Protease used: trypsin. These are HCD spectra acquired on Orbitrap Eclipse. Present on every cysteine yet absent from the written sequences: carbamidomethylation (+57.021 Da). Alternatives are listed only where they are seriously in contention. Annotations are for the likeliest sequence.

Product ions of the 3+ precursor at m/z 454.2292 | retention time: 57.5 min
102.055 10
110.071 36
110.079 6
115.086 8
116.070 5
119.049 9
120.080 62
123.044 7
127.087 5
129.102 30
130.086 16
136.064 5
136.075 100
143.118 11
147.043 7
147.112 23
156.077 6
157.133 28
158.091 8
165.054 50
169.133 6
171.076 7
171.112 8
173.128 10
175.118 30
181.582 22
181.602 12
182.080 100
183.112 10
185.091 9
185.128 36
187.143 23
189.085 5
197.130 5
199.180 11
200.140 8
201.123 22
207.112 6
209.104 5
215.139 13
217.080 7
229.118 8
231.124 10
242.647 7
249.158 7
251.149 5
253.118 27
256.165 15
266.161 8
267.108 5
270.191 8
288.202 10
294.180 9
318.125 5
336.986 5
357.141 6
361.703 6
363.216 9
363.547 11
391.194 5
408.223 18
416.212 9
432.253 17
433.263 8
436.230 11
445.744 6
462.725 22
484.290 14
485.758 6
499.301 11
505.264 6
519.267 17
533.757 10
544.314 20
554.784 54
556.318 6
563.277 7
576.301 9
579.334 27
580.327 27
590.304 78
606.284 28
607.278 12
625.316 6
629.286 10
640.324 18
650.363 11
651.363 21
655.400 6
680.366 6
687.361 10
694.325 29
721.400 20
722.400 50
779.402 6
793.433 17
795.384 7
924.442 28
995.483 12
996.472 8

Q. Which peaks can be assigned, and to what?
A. y1 = 182.08, y2 = 253.12, b2 = 266.16, b8 = 924.44, b8^2+ = 462.73, b9^2+ = 519.27, b10^2+ = 554.78, b11^2+ = 590.30, internal IAA = 256.17, E immonium = 102.06, H immonium = 110.07, Y immonium = 136.08

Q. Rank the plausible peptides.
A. KHEAIETDIAAY - 0.99

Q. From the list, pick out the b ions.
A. b2, b8, b9, b10 and b11.

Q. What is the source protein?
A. Spectrin beta chain, non-erythrocytic 1 (SPTBN1, Q01082), residues 463 to 474.

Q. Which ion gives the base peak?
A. m/z: 136.075 | Ion: Y immonium | Description: the immonium ion of tyrosine